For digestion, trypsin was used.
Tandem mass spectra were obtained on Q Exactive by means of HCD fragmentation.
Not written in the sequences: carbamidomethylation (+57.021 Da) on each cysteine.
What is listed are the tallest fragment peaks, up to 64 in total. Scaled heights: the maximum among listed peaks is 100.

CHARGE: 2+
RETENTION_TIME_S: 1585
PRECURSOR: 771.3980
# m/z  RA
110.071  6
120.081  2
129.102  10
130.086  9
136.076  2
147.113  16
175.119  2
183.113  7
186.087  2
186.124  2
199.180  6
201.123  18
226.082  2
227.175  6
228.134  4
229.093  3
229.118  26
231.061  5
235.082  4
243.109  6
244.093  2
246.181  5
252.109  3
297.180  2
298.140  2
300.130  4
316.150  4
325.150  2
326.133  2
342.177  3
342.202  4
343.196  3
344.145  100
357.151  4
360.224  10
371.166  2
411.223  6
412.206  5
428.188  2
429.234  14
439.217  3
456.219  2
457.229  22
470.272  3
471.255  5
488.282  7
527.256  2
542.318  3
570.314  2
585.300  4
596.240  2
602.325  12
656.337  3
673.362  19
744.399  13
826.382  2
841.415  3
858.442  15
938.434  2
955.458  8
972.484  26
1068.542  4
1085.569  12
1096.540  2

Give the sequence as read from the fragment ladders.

The neutral mass calculated from the precursor m/z 771.3980 and charge 2+ is 1540.781 Da.

Here is the y series, read from the C-terminus and starting from water plus a proton (19.018):
y1 147.113: +128.095 = K
y2 246.181: +99.068 = V
y3 360.224: +114.043 = N
y4 488.282: +128.058 = Q
y5 602.325: +114.043 = N
y6 673.362: +71.037 = A
y7 744.399: +71.037 = A
y8 858.442: +114.043 = N
y9 972.484: +114.042 = N
y10 1085.569: +113.085 = L/I
The last y ion falls 456.22 short of MH+, which corresponds to a gap of unknown composition

Beginning at a proton (1.007), read the b ions from the N-terminus:
b2 229.118: +228.111 = a gap (could be D + L/I, or E + V, or M + P, in either order)
b3 344.145: +115.027 = D
b4 457.229: +113.084 = L/I
b5 570.314: +113.085 = L/I

What the steps support is <gap 228.111>DLLNNAANQNVK; they leave the rest open. Leu and Ile weigh the same, so both are written L.

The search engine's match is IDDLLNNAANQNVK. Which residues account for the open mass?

ID accounts for the 228.111 gap (calc. 228.111).
Whole peptide: calculated 1540.785 Da, measured 1540.781.

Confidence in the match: confident
Fragment ions: 129.102 y1-H2O, 130.086 y1-NH3, 147.113 y1, 186.087 internal NA, 199.180 internal LL-CO, 201.123 a2, 227.175 internal LL, 228.134 internal LN, 229.093 internal NN, 229.118 b2, 231.061 internal DD, 243.109 internal NQ, 246.181 y2, 300.130 internal NNA, 316.150 a3, 326.133 b3-H2O, 342.177 internal LNN, 342.202 internal DLL, 343.196 y3-NH3, 344.145 b3, 357.151 internal NQN, 360.224 y3, 371.166 internal NNAA, 428.188 internal ANQN, 429.234 a4, 439.217 b4-H2O, 456.219 internal NQNV, 457.229 b4, 470.272 y4-H2O, 471.255 y4-NH3, 488.282 y4, 542.318 a5, 570.314 b5, 585.300 y5-NH3, 602.325 y5, 656.337 y6-NH3, 673.362 y6, 744.399 y7, 841.415 y8-NH3, 858.442 y8, 955.458 y9-NH3, 972.484 y9, 1068.542 y10-NH3, 1085.569 y10